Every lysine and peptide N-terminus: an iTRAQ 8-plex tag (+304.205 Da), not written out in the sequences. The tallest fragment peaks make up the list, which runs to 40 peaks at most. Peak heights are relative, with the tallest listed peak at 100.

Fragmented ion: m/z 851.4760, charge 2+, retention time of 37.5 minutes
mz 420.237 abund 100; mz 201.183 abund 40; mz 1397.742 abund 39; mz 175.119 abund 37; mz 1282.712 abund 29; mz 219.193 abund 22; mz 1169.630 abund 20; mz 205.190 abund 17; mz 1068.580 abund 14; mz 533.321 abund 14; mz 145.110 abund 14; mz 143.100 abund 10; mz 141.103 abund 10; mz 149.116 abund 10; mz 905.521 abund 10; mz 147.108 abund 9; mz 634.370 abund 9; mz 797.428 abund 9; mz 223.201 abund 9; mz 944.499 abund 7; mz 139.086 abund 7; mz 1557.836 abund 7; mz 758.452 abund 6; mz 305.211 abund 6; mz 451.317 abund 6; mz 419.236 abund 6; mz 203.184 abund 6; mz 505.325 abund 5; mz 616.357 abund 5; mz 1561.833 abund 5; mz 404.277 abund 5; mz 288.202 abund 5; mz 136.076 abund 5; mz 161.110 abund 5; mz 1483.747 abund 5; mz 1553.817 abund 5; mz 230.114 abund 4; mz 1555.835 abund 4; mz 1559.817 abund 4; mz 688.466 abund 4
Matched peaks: 175.119 [y1], 288.202 [y2], 758.452 [y6], 905.521 [y7], 1068.580 [y8], 1169.630 [y9], 1282.712 [y10], 420.237 [b1], 533.321 [b2], 634.370 [b3], 797.428 [b4], 944.499 [b5], 616.357 [b3-H2O], 505.325 [a2], 230.114 [internal TQ], 136.076 [imm. Y], 305.211 [cleaved tag]
Candidates: {"DITYFTQQLLR": 0.99}
Mods: only the fixed ones | Bond coverage: 7 of 10 | Precursor neutral mass: 1700.937 Da | Order taken from the database: T6-L9

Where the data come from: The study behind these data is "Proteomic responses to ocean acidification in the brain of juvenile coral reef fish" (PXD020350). The sample derives from Acanthochromis polyacanthus. Conditions of this sample: material: whole brain; time: juvenile, 5 weeks old; extract: protein, tryptic peptides, SCX fractionated; mixed channels: control and elevated CO2 (short-term, long-term, inter-generational) for sensitive and tolerant parental phenotypes. Protease: trypsin. The peptides were measured on Q Exactive HF.